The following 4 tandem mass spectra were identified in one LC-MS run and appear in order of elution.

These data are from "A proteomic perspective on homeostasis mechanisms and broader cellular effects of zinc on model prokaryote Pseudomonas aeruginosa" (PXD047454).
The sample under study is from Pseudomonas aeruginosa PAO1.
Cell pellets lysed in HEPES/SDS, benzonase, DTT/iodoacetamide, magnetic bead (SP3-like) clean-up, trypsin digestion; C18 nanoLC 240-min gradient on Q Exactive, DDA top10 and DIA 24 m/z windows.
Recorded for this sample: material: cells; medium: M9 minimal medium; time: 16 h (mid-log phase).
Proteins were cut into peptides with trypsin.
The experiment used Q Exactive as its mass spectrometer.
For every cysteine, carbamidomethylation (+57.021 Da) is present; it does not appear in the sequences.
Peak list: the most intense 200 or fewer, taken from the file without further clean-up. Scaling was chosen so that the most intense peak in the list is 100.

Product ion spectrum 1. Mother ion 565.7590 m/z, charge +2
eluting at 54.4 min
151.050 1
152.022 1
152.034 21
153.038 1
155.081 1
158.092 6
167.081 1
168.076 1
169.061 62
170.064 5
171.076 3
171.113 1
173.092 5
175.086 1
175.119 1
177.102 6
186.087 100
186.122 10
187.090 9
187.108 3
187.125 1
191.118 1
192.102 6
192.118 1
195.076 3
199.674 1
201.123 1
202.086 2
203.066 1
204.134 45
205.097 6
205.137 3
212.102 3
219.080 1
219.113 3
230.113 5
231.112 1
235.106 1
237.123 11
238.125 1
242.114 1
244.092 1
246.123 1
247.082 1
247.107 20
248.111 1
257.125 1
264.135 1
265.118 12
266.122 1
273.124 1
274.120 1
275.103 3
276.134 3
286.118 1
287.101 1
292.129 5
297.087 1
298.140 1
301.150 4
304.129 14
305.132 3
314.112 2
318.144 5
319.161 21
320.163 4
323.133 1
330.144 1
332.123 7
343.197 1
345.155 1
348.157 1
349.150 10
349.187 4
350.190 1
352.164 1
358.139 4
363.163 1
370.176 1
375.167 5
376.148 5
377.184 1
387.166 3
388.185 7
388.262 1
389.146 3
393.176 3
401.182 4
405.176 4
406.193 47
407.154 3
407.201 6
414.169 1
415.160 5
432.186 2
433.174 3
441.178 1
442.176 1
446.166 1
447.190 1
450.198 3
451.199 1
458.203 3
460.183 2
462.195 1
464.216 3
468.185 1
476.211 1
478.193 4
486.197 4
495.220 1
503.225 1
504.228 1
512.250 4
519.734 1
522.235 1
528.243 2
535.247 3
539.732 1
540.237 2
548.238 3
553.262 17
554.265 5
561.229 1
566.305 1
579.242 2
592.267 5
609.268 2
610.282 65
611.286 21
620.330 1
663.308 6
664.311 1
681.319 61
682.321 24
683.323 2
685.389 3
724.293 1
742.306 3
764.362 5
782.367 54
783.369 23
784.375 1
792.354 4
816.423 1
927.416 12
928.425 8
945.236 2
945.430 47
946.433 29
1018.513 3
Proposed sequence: GQYTAGFSDGK - confident
Ions assigned:
mz,ion
204.134,y2
319.161,y3
406.193,y4
553.262,y5
610.282,y6
681.319,y7
782.367,y8
945.430,y9
186.087,b2
349.150,b3
450.198,b4
186.122,y2-H2O
187.108,y2-NH3
301.150,y3-H2O
388.185,y4-H2O
535.247,y5-H2O
592.267,y6-H2O
663.308,y7-H2O
764.362,y8-H2O
927.416,y9-H2O
464.216,y9-H2O++
528.243,y10-H2O++
168.076,b2-H2O
169.061,b2-NH3
332.123,b3-NH3
432.186,b4-H2O
433.174,b4-NH3
503.225,b5-H2O
561.229,b6-NH3
158.092,a2
155.081,internal-TA-H2O
173.092,internal-TA
177.102,internal-GF-CO
203.066,internal-SD
205.097,internal-GF
212.102,internal-TAG-H2O
230.113,internal-TAG
235.106,internal-FS
237.123,internal-YT-CO
247.107,internal-YT-H2O
264.135,internal-QY-CO
265.118,internal-YT
276.134,internal-AGF
292.129,internal-QY
363.163,internal-AGFS
375.167,internal-QYT-H2O
377.184,internal-TAGF
393.176,internal-QYT
407.154,internal-GFSD
170.064,b2-NH3 M+1
187.090,b2 M+1
187.125,y2-H2O M+1
205.137,y2 M+1
238.125,internal-YT-CO M+1
248.111,internal-YT-H2O M+1
266.122,internal-YT M+1
320.163,y3 M+1
451.199,b4 M+1
504.228,b5-H2O M+1
554.265,y5 M+1
611.286,y6 M+1
664.311,y7-H2O M+1
682.321,y7 M+1
683.323,y7 M+2
783.369,y8 M+1
784.375,y8 M+2
928.425,y9-H2O M+1
946.433,y9 M+1

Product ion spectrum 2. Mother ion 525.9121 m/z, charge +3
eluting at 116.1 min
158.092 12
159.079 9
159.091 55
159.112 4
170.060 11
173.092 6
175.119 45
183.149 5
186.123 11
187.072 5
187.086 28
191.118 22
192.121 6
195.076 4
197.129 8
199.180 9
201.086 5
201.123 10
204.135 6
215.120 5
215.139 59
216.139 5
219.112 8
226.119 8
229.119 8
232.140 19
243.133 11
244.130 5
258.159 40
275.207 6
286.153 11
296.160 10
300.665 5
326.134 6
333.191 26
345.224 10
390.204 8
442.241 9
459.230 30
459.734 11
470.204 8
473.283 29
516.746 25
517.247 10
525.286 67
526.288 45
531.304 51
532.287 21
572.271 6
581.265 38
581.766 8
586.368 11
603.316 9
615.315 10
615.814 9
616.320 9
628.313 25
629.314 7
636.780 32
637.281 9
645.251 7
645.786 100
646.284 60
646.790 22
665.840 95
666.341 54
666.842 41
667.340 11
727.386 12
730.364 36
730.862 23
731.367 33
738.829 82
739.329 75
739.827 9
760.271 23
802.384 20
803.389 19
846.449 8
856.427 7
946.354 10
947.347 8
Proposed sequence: VWEEDRDDWLGR - confident
Ions assigned:
mz,ion
175.119,y1
232.140,y2
345.224,y3
531.304,y4
459.230,y7++
516.746,y8++
581.265,y9++
645.786,y10++
738.829,y11++
286.153,b2
158.092,y1-NH3
628.313,y5-H2O
636.780,y10-H2O++
258.159,a2
159.091,immonium W
459.734,y7++ M+1
517.247,y8++ M+1
581.766,y9++ M+1
629.314,y5-H2O M+1
637.281,y10-H2O++ M+1
646.284,y10++ M+1
646.790,y10++ M+2
739.329,y11++ M+1
739.827,y11++ M+2

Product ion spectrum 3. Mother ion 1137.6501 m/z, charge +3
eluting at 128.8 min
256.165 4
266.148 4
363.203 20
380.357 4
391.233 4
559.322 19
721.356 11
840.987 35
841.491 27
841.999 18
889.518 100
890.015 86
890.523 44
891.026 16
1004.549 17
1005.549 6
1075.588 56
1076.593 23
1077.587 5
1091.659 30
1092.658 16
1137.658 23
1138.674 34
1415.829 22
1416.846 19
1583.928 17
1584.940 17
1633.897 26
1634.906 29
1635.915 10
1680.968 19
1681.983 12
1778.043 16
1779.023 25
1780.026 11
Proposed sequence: AAIVPSQTHVAPPPPVAPPPAPVQPVSAAPVVVPR - probable
Ions assigned:
mz,ion
1091.659,y11
1415.829,y14
1583.928,y16
1680.968,y17
840.987,y17++
1778.043,y18
889.518,y18++
1634.906,y33++
256.165,b3
1004.549,b10
1075.588,b11
1633.897,b17
266.148,internal-APP
363.203,internal-APPP
391.233,internal-PPPV
559.322,internal-PPPPVA
841.491,y17++ M+1
841.999,y17++ M+2
890.015,y18++ M+1
890.523,y18++ M+2
891.026,y18++ M+3
1005.549,b10 M+1
1076.593,b11 M+1
1092.658,y11 M+1
1584.940,y16 M+1
1681.983,y17 M+1

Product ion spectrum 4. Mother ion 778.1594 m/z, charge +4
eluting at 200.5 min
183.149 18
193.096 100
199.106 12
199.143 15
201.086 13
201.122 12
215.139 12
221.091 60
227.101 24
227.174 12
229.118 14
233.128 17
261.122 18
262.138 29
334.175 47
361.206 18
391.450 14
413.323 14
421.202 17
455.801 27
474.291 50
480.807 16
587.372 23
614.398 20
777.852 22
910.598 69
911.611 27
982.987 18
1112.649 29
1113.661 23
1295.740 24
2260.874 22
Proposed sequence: GYLSPYFVNKPDTMAAELDSPLLLLVDK - probable
Ions assigned:
mz,ion
262.138,y2
361.206,y3
474.291,y4
587.372,y5
910.598,y8
455.801,y8++
1112.649,y10
221.091,b2
334.175,b3
421.202,b4
193.096,a2
201.086,internal-AE
201.122,internal-LS
227.174,internal-LL
229.118,internal-LD
233.128,internal-PY-CO
261.122,internal-PY
1113.661,y10 M+1